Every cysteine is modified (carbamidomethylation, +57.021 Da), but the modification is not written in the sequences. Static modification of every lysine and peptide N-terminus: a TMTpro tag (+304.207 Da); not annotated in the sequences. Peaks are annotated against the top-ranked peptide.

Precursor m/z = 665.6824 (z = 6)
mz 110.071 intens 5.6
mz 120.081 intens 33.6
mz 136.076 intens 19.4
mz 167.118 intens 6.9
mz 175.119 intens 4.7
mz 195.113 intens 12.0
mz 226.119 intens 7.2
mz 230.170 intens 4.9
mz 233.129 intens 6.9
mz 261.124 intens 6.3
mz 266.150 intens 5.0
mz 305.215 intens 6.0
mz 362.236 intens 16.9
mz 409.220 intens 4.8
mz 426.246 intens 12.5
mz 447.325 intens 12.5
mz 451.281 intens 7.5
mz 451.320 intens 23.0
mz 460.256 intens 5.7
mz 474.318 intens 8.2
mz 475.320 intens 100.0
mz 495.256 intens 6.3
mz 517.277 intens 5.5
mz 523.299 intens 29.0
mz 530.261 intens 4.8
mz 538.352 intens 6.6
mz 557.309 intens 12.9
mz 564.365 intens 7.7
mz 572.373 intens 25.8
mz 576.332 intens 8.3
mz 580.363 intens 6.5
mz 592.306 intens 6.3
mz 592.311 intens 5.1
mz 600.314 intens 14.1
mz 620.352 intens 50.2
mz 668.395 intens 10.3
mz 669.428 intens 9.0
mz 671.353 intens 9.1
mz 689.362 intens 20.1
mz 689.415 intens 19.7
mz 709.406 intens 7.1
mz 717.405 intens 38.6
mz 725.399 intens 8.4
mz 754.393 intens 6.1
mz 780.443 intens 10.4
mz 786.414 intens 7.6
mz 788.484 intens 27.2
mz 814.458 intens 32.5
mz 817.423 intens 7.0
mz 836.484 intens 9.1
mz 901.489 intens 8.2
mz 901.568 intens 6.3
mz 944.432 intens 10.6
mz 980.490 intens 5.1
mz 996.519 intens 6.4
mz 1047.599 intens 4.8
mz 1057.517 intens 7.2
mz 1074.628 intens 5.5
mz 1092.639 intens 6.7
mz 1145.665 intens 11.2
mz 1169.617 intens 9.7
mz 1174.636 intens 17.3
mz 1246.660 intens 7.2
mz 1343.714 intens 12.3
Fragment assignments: Imm-F at 120.08, Imm-Y at 136.08, int(PP-CO) at 167.12, y1 at 175.12, int(PP) at 195.11, int(PQ) at 226.12, int(PY-CO) at 233.13, int(PY) at 261.12, int(APP) at 266.15, cleaved tag at 305.22, b1 at 362.24, y4-NH3 at 409.22, y4 at 426.25, a2 at 447.33, int(PPPPA) at 460.26, b2 at 475.32, int(PPQTA) at 495.26, int(PPPPQ) at 517.28, y5 at 523.30, int(PPTFS) at 530.26, int(PPPPPA) at 557.31, b3 at 572.37, int(PPPQTA) at 592.31, y6 at 620.35, b4 at 669.43, y7 at 717.41, y8 at 814.46, y9 at 901.49, b8-H2O at 1074.63, b8 at 1092.64, b9-H2O at 1145.67, y12 at 1246.66, y13 at 1343.71
Interpretation: GIPPPPQTAPPPPPAPYYFDSGPPPTFSPPPPPPGR (0.90)
Precursor mass error: -0.4 ppm | Bond coverage: 14 of 35 | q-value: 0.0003 | Residues the ladder does not order: P5-T8, A9-P23, P25-F27, P33-G35

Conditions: This one is from Rattus norvegicus. Conditions of this sample: material: hippocampus; time: young adult (8 weeks old at start); tmt mix: ethanol gavage and water gavage rats; fraction: 5. Protease used: trypsin. The instrument in this experiment was Q Exactive HF.